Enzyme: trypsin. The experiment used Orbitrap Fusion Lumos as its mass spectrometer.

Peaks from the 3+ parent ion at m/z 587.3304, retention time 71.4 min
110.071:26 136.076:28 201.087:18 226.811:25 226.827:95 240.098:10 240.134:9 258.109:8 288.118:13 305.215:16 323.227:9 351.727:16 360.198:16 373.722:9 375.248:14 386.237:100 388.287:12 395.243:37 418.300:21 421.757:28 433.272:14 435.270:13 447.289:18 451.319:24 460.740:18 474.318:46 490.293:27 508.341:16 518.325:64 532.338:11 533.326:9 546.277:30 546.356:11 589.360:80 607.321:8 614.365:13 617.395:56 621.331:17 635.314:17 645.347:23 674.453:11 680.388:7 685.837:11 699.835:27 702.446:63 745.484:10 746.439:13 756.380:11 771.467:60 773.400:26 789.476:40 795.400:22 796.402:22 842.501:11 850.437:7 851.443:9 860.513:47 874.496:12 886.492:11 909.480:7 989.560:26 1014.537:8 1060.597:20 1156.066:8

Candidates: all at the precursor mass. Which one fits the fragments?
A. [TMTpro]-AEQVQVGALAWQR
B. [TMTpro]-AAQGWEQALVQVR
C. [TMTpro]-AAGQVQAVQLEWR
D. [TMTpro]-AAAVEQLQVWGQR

The peptide is [TMTpro]-AAAVEQLQVWGQR (D).

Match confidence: very strong, 99%
Assigned peaks:
- cleaved tag, 305.215
- y3, 360.198
- b2, 447.289
- b3, 518.325
- y4, 546.277
- b4, 617.395
- y5, 645.347
- b5, 746.439
- y6-NH3, 756.380
- y6, 773.400
- b6, 874.496
- y7, 886.492
- y8, 1014.537
Apparently also in the isolation window: [TMTpro]-QGMTQISTGDLFR/3 at m/z 586.64, with y3 435.270, b2 490.293, y5 607.321, b3 621.331, y7 795.400, b5 850.437